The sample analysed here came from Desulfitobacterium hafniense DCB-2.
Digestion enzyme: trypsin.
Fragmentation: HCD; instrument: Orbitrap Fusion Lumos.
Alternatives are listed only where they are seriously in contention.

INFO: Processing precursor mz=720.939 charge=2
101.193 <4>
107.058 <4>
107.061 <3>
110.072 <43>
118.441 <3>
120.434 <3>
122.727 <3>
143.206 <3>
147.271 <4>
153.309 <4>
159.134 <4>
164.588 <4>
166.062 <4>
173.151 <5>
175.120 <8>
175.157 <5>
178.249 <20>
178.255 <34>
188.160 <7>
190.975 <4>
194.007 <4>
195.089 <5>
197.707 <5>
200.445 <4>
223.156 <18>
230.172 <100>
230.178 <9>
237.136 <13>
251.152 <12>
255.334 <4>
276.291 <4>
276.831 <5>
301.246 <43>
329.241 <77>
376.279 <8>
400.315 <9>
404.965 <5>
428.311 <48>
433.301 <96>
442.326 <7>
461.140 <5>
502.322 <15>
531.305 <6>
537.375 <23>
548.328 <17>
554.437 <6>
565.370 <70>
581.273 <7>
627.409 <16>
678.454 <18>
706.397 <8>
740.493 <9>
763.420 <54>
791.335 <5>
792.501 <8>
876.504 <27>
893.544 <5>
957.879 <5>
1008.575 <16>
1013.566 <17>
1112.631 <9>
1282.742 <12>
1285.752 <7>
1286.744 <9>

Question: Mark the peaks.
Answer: 376.279 (y1 +K(+229.16)); 433.301 (y2 +G); 548.328 (y3 +N(+0.98)); 706.397 (y5 +GT); 763.420 (y6 +G); 876.504 (y7 +I); 1013.566 (y8 +H); 1112.631 (y9 +V); 329.241 (b1 +(+229.16)-V); 428.311 (b2 +V); 565.370 (b3 +H); 678.454 (b4 +I); 792.501 (b6 +GG); 893.544 (b7 +T); 1008.575 (b8 +N(+0.98)); 531.305 (y3-NH3); 301.246 (a1); 400.315 (a2); 537.375 (a3); 223.156 (int HI-CO); 237.136 (int VH); 251.152 (int HI); 110.072 (imm(H)); 230.172 (whole tag)

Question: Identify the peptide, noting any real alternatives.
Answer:
1. (+229.16)-VVHIGGTN(+0.98)GK(+229.16) (confidence 99%)